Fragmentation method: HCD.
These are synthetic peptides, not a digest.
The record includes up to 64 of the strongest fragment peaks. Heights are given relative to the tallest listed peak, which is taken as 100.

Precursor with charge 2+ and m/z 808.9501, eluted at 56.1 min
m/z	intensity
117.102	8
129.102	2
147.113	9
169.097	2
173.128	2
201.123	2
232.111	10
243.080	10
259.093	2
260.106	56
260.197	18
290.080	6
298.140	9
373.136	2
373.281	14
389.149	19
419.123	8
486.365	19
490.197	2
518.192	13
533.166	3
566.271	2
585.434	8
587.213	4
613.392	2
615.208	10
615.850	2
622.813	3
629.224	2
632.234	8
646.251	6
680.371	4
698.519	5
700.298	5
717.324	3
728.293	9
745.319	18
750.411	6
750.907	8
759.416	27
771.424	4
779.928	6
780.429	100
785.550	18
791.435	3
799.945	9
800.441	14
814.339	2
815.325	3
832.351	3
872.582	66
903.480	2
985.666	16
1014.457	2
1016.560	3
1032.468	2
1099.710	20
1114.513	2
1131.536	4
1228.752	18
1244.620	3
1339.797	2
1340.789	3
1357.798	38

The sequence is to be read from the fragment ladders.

Given a precursor m/z of 808.9501 and a charge of 2+, the neutral mass equals 1615.886 Da.

y ladder (C-terminus first), start = water + proton (19.018):
y1 147.113: +128.095 = K
y2 260.197: +113.084 = L/I
y3 373.281: +113.084 = L/I
y4 486.365: +113.084 = L/I
y5 585.434: +99.069 = V
y6 698.519: +113.085 = L/I
y7 785.550: +87.031 = S
y8 872.582: +87.032 = S
y9 985.666: +113.084 = L/I
y10 1099.710: +114.044 = N
y11 1228.752: +129.042 = E
y12 1357.798: +129.046 = E
Mass difference, last y ion to MH+: 259.09 = a gap that may be C(+57.02) + V, or M + Q (this step gives no order)

b series, N-terminal end first, starting from the mass of a proton (1.007):
b2 260.106: +259.099 = a gap that may be C(+57.02) + V, or M + Q (this step gives no order)
b3 389.149: +129.043 = E
b4 518.192: +129.043 = E
b5 632.234: +114.042 = N
b6 745.319: +113.085 = L/I
b7 832.351: +87.032 = S
b9 1032.468: +200.117 = a gap that may be L/I + S, or T + V (this step gives no order)
b10 1131.536: +99.068 = V
b11 1244.620: +113.084 = L/I
Spacing between the final b ion and MH+ minus water: 354.26 = a stretch of undetermined residues

These singly charged ions give only part of the sequence: [gap 259.099]EENLSSLVLLLK. Any L could be I.

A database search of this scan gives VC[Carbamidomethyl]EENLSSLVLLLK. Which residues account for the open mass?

259.099 = VC[Carbamidomethyl] (calculated 259.099)
Whole peptide: calculated 1615.885 Da, measured 1615.886.

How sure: firm, 99%
Annotation: 147.11 -> y1 +K, 260.20 -> y2 +L, 373.28 -> y3 +L, 486.37 -> y4 +L, 585.43 -> y5 +V, 698.52 -> y6 +L, 785.55 -> y7 +S, 872.58 -> y8 +S, 985.67 -> y9 +L, 1099.71 -> y10 +N, 1228.75 -> y11 +E, 1357.80 -> y12 +E, 759.42 -> y13^2 +C[Carbamidomethyl], 260.11 -> b2 +VC[Carbamidomethyl], 389.15 -> b3 +E, 518.19 -> b4 +E, 632.23 -> b5 +N, 745.32 -> b6 +L, 832.35 -> b7 +S, 1032.47 -> b9 +SL, 1131.54 -> b10 +V, 1244.62 -> b11 +L, 129.10 -> y1-H2O, 750.41 -> y13-H2O^2, 750.91 -> y13-NH3^2, 615.21 -> b5-NH3, 728.29 -> b6-NH3, 814.34 -> b7-H2O, 815.33 -> b7-NH3, 1014.46 -> b9-H2O, 1114.51 -> b10-NH3, 232.11 -> a2, 490.20 -> a4, 717.32 -> a6, 799.95 -> prec-H2O^2, 800.44 -> prec-NH3^2, 173.13 -> internal-LS-CO, 201.12 -> internal-LS, 259.09 -> internal-EE, 290.08 -> internal-C[Carbamidomethyl]E, 373.14 -> internal-EEN, 419.12 -> internal-C[Carbamidomethyl]EE, 533.17 -> internal-C[Carbamidomethyl]EEN